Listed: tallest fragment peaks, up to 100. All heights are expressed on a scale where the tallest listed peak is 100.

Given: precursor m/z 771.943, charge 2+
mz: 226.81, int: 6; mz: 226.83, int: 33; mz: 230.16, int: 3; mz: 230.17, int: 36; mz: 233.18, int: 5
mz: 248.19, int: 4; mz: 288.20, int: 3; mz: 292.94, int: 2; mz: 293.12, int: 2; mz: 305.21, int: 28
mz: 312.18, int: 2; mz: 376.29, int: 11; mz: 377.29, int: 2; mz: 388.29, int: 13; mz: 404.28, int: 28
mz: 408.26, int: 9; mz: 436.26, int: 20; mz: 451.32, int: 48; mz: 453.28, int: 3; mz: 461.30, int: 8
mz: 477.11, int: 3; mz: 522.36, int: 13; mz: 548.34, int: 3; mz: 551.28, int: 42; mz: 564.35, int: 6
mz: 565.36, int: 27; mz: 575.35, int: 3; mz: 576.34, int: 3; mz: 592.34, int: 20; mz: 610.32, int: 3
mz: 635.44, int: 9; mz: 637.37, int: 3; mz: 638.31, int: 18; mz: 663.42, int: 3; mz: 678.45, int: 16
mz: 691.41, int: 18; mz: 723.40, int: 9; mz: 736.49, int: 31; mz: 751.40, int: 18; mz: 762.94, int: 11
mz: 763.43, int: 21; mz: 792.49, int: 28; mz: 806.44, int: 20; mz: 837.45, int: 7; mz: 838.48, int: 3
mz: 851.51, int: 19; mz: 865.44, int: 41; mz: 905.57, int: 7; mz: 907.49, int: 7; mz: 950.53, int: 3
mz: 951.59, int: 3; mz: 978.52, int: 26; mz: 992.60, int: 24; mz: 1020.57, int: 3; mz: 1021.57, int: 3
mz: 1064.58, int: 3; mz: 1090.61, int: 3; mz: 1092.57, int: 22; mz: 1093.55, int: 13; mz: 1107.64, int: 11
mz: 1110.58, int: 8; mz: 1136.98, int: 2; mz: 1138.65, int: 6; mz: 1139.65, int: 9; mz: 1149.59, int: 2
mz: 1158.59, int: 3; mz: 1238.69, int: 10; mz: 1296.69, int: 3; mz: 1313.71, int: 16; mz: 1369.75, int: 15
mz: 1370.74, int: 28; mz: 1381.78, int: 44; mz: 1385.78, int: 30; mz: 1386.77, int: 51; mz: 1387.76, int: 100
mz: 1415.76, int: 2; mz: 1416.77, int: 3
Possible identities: {"[+304.2071]-MDSLNLNK[+304.2071]": 0.99}
Elemental formula: C54[13C]14H117N13[15N]4O20S | Calculated mass: 1541.8733 Da | Residues whose order the peaks leave open: none
Identified fragments: 305.21 = tag ion, 408.26 = a1, 436.26 = b1, 451.32 = y1, 548.34 = y2-NH3, 551.28 = b2, 565.36 = y2, 610.32 = a3, 638.31 = b3, 678.45 = y3, 723.40 = a4, 751.40 = b4, 762.94 = parent-H2O²⁺, 763.43 = parent-NH3²⁺, 792.49 = y4, 837.45 = a5, 865.44 = b5, 905.57 = y5, 950.53 = a6, 978.52 = b6, 992.60 = y6, 1090.61 = y7-NH3, 1092.57 = b7, 1107.64 = y7

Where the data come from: Digested with trypsin. MS used: Orbitrap Fusion Lumos.